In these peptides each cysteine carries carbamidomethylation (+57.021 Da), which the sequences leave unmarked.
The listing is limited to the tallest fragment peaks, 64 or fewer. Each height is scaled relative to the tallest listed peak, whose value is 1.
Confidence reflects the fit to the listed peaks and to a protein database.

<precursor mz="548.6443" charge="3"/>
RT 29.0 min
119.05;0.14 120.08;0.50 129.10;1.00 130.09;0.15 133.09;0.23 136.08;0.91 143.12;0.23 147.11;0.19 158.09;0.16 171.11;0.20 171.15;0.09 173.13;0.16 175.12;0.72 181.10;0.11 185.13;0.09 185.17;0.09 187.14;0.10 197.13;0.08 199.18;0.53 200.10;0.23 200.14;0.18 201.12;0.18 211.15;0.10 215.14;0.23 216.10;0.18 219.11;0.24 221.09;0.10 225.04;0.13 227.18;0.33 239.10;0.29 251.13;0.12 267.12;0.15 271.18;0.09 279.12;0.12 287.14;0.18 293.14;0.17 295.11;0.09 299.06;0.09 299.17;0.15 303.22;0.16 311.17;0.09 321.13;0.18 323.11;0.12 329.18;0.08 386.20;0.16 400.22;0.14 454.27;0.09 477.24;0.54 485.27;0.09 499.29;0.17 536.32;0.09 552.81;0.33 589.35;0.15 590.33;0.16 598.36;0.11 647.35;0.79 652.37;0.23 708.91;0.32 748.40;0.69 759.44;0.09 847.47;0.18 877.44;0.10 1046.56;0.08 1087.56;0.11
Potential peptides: {"ISQAVVAQVTGISQSR": "99%"}
Modifications: none | Theoretical neutral mass: 1642.9002 Da | Share of listed intensity explained: 35% | Backbone bonds with an ion: 11 of 15 | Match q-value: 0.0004 | Protein match: Homeobox-containing protein 1 (Hmbox1, Q8BJA3) | Organism: Mus musculus | Measured neutral mass: 1642.911 Da | Residues the ladder does not order: I1-S2, A7-Q8, S13-S15
Peaks accounted for:
  175.12 y1
  477.24 y4
  590.33 y5
  647.35 y6
  748.40 y7
  847.47 y8
  1046.56 y10
  201.12 b2
  329.18 b3
  400.22 b4
  499.29 b5
  598.36 b6
  158.09 y1-NH3
  311.17 b3-H2O
  652.37 b7-NH3
  173.13 a2
  287.14 SQA internal
  299.17 QAV internal
  386.20 SQAV internal

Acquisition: The sample material stems from Mus musculus. Sample conditions: strain: C57BL/6; material: testis extract; genotype: Mael knockout; time: 3 months of age; treatment: anti-ORF1p immunoprecipitation; rnase treatment: none. The peptides result from digestion with trypsin. Spectra were recorded on Q Exactive using HCD fragmentation.